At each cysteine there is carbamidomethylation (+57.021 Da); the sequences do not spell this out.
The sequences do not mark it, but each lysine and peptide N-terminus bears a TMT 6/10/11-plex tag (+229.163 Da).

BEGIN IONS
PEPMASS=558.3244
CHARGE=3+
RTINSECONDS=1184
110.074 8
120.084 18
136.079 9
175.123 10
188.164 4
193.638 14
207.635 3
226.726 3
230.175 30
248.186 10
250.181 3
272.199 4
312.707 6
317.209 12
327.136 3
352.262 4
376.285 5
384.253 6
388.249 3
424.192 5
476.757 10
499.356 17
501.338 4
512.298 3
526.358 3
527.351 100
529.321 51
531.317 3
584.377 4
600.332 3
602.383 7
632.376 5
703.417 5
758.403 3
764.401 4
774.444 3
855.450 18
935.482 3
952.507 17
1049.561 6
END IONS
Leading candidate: SPLPPPPNDPVASR
Posterior probability: 99%
Formula: C72[13C]4H122N19[15N]O22
Theoretical neutral mass: 1671.9147 Da
Precursor error: +21.9 ppm
Protein match: Uncharacterized protein At1g03900 (At1g03900, Q681Q7)
Location: 213-226
Measured neutral mass: 1671.951 Da
Annotated peaks:
| m/z | ion |
|---|---|
| 175.12 | y_1 |
| 230.18 | cleaved tag |
| 317.21 | b_1 |
| 327.14 | internal PND |
| 424.19 | internal PPND |
| 476.76 | y_9++ |
| 499.36 | a_3 |
| 512.30 | y_5-NH3 |
| 527.35 | b_3 |
| 529.32 | y_5 |
| 758.40 | y_7 |
| 855.45 | y_8 |
| 935.48 | y_9-NH3 |
| 952.51 | y_9 |
| 1049.56 | y_10 |

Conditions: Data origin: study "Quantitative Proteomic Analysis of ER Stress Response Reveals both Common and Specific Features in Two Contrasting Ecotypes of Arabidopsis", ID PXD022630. Taxonomy: Arabidopsis thaliana. The study compares the proteome response to endoplasmic reticulum stress, induced by tunicamycin, in seedlings of two Arabidopsis ecotypes (Col and Ler) differing in stress sensitivity, with a bzip28 bzip60 double mutant in the Col background as a further control. Untreated and treated seedlings were analysed in three biological replicates using TMT isobaric labelling, so each run holds a mix of conditions. Conditions of this sample: material: whole seedlings. The sample was digested using trypsin. Precursors were fragmented using HCD; instrument: Q Exactive.